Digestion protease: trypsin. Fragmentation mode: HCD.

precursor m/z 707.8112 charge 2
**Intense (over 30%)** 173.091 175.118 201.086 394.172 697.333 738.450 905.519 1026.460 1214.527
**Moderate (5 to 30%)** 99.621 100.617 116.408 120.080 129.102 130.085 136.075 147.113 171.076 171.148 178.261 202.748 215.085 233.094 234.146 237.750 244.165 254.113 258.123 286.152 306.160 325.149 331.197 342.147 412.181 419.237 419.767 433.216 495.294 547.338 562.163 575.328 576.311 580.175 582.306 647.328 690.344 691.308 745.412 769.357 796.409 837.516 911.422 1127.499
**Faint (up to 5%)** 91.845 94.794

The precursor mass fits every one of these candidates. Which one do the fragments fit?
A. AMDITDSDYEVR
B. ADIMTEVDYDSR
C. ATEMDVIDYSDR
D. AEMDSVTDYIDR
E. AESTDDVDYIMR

Answer: E
Looking at matched b and y ions, we get 1 for A, 1 for B, 2 for C, 3 for D and 11 for E.

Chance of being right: 0.99
Peak identities:
m/z 136.08: imm Y
m/z 173.09: a2
m/z 175.12: y1
m/z 201.09: b2
m/z 306.16: y2
m/z 419.24: y3
m/z 582.31: y4
m/z 697.33: y5
m/z 796.41: y6
m/z 911.42: y7
m/z 1026.46: y8
m/z 1127.50: y9
m/z 1214.53: y10